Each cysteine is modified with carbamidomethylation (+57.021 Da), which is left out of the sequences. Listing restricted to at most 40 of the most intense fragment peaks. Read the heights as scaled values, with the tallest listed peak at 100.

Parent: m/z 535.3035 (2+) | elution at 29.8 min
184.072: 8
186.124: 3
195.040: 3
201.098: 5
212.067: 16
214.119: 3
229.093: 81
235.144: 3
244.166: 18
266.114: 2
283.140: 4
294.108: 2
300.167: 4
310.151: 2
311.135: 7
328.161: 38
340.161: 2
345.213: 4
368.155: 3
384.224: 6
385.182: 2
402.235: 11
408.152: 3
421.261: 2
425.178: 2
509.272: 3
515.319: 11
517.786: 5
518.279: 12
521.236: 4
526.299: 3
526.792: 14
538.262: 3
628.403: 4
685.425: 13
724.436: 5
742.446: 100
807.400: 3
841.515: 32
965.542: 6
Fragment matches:
186.124 → internal NV-CO
201.098 → a_2
212.067 → b_2-NH3
214.119 → internal NV
229.093 → b_2
244.166 → y_2
300.167 → a_3
310.151 → b_3-H2O
311.135 → b_3-NH3
328.161 → b_3
345.213 → y_3
368.155 → b_4-NH3
384.224 → y_4-H2O
385.182 → b_4
402.235 → y_4
421.261 → y_9++
425.178 → b_5-NH3
515.319 → y_5
526.299 → precursor-H2O++
526.792 → precursor-NH3++
538.262 → b_6-NH3
628.403 → y_6
685.425 → y_7
724.436 → y_8-H2O
742.446 → y_8
841.515 → y_9
Interpretation: NNVGGLIGTPK
ID confidence: very strong, 99%
Other possibilities: none found
Mass error: -0.3 ppm; Intensity explained: 87%; Cleavages seen: 8 of 10; Precursor neutral mass: 1068.592 Da

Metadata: Sample conditions: run type: standard. Method used for fragmentation: HCD. The sample consists of synthetic peptides.